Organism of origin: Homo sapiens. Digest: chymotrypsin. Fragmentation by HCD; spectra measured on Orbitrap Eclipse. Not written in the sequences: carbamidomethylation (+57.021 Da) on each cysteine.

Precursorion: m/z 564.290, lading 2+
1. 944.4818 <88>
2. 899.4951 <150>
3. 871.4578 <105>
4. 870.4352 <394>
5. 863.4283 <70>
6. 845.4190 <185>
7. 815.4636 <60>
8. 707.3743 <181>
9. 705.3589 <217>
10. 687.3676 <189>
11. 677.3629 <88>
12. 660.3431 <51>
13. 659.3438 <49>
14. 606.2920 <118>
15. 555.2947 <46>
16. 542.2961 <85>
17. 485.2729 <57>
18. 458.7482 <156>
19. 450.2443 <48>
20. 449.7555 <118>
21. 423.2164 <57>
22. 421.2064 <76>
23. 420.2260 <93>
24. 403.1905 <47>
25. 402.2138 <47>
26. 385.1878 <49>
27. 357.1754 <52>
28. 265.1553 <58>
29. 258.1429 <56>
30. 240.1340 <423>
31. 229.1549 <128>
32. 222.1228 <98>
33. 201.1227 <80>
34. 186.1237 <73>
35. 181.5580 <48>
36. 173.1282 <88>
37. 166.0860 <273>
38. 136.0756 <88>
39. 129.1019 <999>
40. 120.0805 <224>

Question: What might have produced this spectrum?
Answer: EKYGKAGEVF
Confidence: almost certain, 99%

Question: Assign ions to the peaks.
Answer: b2-H2O 240.1340; y8 870.4352; y1 166.0860; imm(F) 120.0805; b8-H2O 845.4190; y7 707.3743; YGKA internal 420.2260; imm(Y) 136.0756; b6 677.3629; b9-H2O 944.4818; b3 421.2064; GK internal 186.1237; b8 863.4283; y2 265.1553; b8-H2O^2 423.2164; b2 258.1429; AGEV internal 357.1754; b6-NH3 660.3431; b6-H2O 659.3438